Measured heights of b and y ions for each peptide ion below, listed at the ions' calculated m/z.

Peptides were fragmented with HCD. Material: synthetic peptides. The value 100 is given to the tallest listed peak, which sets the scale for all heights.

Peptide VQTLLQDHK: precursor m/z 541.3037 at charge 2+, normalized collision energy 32
147.113	6	y1
228.134	60	b2
284.172	36	y2
320.674	1	y5 2+
329.182	15	b3
377.216	2	y6 2+
399.199	13	y3
427.740	5	y7 2+
442.266	1	b4
491.769	9	y8 2+
527.257	15	y4
640.341	31	y5
753.425	24	y6
854.473	100	y7
935.495	1	b8
982.532	3	y8

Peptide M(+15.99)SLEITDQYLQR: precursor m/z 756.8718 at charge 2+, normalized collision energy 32
175.119	14	y1
235.075	55	b2
303.178	9	y2
348.159	47	b3
416.262	11	y3
477.201	26	b4
579.325	14	y4
590.285	3	b5
707.383	40	y5
822.410	29	y6
923.458	100	y7
1036.542	76	y8
1165.585	76	y9
1278.669	30	y10
1365.701	12	y11

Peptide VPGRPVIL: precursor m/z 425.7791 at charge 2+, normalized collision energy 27
132.102	16	y1
197.128	4	b2
245.186	4	y2
254.156	3	b5 2+
303.690	2	b6 2+
360.232	4	b7 2+
376.245	100	y7 2+
410.251	1	b4
507.304	9	b5
606.372	10	b6
654.430	18	y6
719.456	11	b7
751.482	40	y7

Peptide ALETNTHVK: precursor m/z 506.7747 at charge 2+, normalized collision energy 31
147.113	9	y1
185.128	51	b2
246.181	7	y2
314.171	5	b3
350.193	2	y6 2+
383.240	9	y3
414.714	7	y7 2+
415.219	3	b4
471.256	12	y8 2+
484.288	7	y4
598.331	14	y5
699.378	57	y6
767.368	3	b7
828.421	100	y7
866.437	2	b8
941.505	4	y8